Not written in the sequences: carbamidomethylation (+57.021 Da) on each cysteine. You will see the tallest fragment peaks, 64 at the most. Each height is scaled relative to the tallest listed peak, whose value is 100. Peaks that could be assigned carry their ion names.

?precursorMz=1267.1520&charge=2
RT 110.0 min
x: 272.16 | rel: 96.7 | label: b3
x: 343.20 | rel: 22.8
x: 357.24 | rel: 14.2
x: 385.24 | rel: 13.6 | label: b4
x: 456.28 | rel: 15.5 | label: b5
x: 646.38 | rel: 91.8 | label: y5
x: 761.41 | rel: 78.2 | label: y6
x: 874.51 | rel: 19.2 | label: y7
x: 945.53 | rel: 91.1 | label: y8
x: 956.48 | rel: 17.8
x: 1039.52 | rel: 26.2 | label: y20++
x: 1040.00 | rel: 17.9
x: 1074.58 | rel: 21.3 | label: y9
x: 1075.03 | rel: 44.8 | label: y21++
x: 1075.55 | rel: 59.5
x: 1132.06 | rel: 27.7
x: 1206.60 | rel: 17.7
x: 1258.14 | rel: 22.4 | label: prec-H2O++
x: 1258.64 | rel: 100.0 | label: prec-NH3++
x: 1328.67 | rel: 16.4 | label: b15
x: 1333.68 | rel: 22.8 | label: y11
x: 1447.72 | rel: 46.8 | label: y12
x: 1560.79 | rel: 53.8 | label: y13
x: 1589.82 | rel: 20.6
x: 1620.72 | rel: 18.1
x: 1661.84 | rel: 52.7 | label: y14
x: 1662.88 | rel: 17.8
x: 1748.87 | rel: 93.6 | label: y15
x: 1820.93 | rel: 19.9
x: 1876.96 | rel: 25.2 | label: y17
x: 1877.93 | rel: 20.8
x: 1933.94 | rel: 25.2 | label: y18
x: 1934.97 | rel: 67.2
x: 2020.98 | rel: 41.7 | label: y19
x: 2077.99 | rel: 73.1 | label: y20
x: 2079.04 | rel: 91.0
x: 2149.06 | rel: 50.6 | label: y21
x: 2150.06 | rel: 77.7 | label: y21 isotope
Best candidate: TGLIAGSGGASTLNQMEAIDTLREK (prob. 0.99)
Mods: none | Theoretical neutral mass: 2532.2854 Da | Mass error: +1.6 ppm

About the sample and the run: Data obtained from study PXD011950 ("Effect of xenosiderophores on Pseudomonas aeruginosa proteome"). Sampled organism(s): Pseudomonas aeruginosa PAO1. The study asks how Pseudomonas aeruginosa changes its proteome when it senses siderophores made by other microbes (xenosiderophores). PAO1 was grown under iron starvation with or without different xenosiderophores, and cell lysates were analysed by shotgun proteomics in biological triplicates. Recorded for this sample: strain: PAO1; material: cell lysate; medium: iron-starvation medium. For digestion, trypsin was used. The data come from Q Exactive.